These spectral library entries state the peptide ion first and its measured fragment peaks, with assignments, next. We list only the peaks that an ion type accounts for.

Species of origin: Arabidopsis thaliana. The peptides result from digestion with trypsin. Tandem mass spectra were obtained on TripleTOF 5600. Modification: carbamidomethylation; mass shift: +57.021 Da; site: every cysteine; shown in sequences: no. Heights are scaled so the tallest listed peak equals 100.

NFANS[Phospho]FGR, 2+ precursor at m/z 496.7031
(120.079 31) [immonium F]
(158.091 4) [y1-NH3]
(175.116 4) [y1]
(232.139 11) [y2]
(234.122 56) [a2]
(245.091 8) [b2-NH3]
(262.117 14) [b2]
(315.143 5) [b3-H2O]
(333.154 7) [b3]
(362.176 5) [y3-NH3]
(379.212 12) [y3]
(439.685 5) [y7(2+)]
(448.232 13) [y4-H3PO4]
(546.212 15) [y4]
(562.274 44) [y5-H3PO4]
(633.308 100) [y6-H3PO4]
(643.219 3) [y5-NH3]
(660.250 19) [y5]
(731.286 52) [y6]
(780.371 7) [y7-H3PO4]
Chance of being right: 99%

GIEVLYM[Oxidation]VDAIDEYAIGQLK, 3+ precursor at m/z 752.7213
(129.101 6) [y1-H2O]
(136.075 21) [immonium Y]
(143.118 12) [a2]
(147.113 10) [y1]
(171.113 6) [b2]
(245.076 12) [int DE]
(260.198 10) [y2]
(300.156 38) [b3]
(311.108 9) [int YM[Oxidation]]
(362.139 7) [int M[Oxidation]VD]
(388.257 12) [y3]
(399.224 26) [b4]
(445.276 100) [y4]
(479.179 10) [int DEYA]
(512.303 20) [b5]
(558.358 69) [y5]
(629.395 68) [y6]
(675.369 13) [b6]
(792.453 34) [y7]
(921.486 21) [b8]
(1019.511 9) [y9-NH3]
(1036.517 100) [b9]
(1107.557 12) [b10]
(1149.638 6) [y10]
(1220.617 15) [b11]
(1318.645 3) [y12-NH3]
(1464.686 7) [b13]
Chance of being right: 99%